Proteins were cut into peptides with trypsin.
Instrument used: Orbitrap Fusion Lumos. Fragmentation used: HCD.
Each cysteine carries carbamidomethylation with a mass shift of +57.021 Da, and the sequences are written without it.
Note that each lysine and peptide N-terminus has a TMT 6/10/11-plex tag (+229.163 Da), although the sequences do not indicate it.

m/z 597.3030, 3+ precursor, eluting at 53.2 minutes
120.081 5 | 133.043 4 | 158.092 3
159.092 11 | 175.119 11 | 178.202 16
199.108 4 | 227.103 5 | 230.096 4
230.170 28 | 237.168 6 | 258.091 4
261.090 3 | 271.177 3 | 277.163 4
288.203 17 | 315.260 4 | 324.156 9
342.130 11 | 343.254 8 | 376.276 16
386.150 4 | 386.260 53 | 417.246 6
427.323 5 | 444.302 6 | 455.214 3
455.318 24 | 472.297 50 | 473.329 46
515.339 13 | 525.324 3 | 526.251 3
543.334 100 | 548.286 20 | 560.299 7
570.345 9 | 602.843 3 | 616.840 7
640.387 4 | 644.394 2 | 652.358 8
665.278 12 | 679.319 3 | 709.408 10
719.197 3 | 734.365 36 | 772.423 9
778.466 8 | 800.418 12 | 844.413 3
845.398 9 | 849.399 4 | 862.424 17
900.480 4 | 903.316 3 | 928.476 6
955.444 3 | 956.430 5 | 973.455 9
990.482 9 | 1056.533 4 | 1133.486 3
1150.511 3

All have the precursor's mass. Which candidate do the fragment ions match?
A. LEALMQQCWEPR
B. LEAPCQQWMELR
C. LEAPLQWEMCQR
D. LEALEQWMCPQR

Answer B: LEAPCQQWMELR.

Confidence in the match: confident
Peak identities: 133.043 [C(cam) immonium]; 158.092 [y(1)-17]; 159.092 [W immonium]; 175.119 [y(1)]; 230.096 [internal PC-28]; 230.170 [whole tag]; 258.091 [internal PC]; 261.090 [internal ME]; 271.177 [y(2)-17]; 288.203 [y(2)]; 315.260 [a(1)]; 343.254 [b(1)]; 386.150 [internal PCQ]; 417.246 [y(3)]; 444.302 [a(2)]; 472.297 [b(2)]; 515.339 [a(3)]; 525.324 [b(3)-18]; 543.334 [b(3)]; 548.286 [y(4)]; 640.387 [b(4)]; 734.365 [y(5)]; 772.423 [a(5)]; 800.418 [b(5)]; 844.413 [y(6)-18]; 845.398 [y(6)-17]; 862.424 [y(6)]; 900.480 [a(6)]; 928.476 [b(6)]; 973.455 [y(7)-17]; 990.482 [y(7)]; 1056.533 [b(7)]; 1133.486 [y(8)-17]; 1150.511 [y(8)]